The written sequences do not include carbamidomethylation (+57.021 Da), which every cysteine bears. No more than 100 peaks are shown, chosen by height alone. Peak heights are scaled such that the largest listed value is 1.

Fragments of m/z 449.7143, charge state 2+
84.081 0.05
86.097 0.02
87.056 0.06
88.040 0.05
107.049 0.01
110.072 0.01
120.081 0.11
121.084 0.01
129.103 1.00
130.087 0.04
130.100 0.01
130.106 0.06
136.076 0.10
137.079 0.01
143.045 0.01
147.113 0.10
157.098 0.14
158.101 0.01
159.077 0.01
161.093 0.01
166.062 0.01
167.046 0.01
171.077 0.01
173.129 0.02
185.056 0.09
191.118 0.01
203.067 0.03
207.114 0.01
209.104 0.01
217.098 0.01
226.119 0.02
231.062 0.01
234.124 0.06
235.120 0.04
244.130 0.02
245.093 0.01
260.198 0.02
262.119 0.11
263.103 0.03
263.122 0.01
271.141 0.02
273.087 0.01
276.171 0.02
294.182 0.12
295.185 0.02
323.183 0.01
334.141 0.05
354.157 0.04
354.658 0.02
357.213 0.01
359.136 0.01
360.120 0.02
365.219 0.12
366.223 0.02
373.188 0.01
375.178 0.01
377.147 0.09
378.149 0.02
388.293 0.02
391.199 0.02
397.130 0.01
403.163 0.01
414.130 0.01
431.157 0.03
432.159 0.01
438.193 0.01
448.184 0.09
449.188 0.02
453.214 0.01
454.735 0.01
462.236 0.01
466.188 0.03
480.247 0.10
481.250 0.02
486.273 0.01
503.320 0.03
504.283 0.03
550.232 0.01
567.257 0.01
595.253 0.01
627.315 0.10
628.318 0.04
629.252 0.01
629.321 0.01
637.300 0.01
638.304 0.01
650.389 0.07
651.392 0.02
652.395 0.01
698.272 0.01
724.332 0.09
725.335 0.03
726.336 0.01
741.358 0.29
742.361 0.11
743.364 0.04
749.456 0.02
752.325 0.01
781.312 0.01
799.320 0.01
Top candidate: GVNFDAFK via the M+1 peak
Reliability: 85%
Runners-up: GVN(+0.98)FDAFK [5%]
Deamidation and a 13C precursor both add about 1 Da.
Formula: C42H60N10O12; Matched intensity: 75%; Backbone bonds with an ion: 6 of 7; Order not shown by the fragments: G1-V2
Annotated peaks under the best match:
* 84.08 = imm. K-NH3
* 87.06 = imm. N
* 88.04 = imm. D
* 120.08 = imm. F
* 121.08 = imm. F iso1
* 129.10 = a2
* 130.09 = y1-NH3
* 130.11 = a2 iso1
* 147.11 = y1
* 157.10 = b2
* 158.10 = b2 iso1
* 234.12 = int(NF-CO)
* 262.12 = int(NF)
* 263.10 = int(FD)
* 263.12 = int(NF) iso1
* 271.14 = b3
* 276.17 = y2-H2O
* 294.18 = y2
* 295.19 = y2 iso1
* 334.14 = int(FDA)
* 365.22 = y3
* 366.22 = y3 iso1
* 377.15 = int(NFD)
* 378.15 = int(NFD) iso1
* 448.18 = int(NFDA)
* 449.19 = int(NFDA) iso1
* 462.24 = y4-H2O
* 480.25 = y4
* 481.25 = y4 iso1
* 627.32 = y5
* 628.32 = y5 iso1
* 629.32 = y5 iso2
* 724.33 = y6-NH3
* 725.34 = y6-NH3 iso1
* 726.34 = y6-NH3 iso2
* 741.36 = y6
* 742.36 = y6 iso1
* 743.36 = y6 iso2

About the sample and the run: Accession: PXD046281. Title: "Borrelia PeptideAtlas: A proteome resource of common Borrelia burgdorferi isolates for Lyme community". The analysed material came from Borreliella burgdorferi. The sample: run type: fraction series; strain: B31-5A4; extract: total proteome, high pH reversed-phase fractionation; fraction: fraction 4.